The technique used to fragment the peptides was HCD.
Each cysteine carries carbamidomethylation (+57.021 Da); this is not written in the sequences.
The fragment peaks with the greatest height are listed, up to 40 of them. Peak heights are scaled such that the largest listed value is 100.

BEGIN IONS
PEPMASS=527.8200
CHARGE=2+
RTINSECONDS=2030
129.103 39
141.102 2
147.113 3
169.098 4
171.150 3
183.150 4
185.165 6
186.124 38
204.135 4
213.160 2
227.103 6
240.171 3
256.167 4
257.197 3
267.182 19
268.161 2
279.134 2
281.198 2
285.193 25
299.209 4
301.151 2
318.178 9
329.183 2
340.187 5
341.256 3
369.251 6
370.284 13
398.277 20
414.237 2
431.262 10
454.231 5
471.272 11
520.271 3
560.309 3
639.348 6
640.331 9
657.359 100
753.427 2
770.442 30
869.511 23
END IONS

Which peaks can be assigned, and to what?
y(6) 657.359, y(1)-H2O 129.103, b(2) 186.124, y(7) 770.442, b(3) 285.193, y(8) 869.511, b(4) 398.277, b(3)-H2O 267.182, a(4) 370.284, y(4) 431.262, y(3) 318.178, y(6)-NH3 640.331, PE internal 227.103, y(6)-H2O 639.348, VI-CO internal 185.165, IPE internal 340.187, PELN internal 454.231, b(2)-NH3 169.098, y(2) 204.135, y(5) 560.309, KVI internal 341.256, y(1) 147.113, a(3) 257.197, VI internal 213.160, y(4)-NH3 414.237, y(3)-NH3 301.151, y(6)^2 329.183

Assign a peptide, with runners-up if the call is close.
GKVIPELNGK - 90%

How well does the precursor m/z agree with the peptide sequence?
The calculated m/z equals 527.8164; accordingly, the error equals +6.8 ppm.

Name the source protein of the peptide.
Glyceraldehyde-3-phosphate dehydrogenase (GAPDH, P04406), residues 218 to 227.

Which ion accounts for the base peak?
Ion: y(6). m/z: 657.359. Corresponds to the last 6 residues (PELNGK), charge 1+.

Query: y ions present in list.
y1, y2, y3, y4, y5, y6, y7 and y8.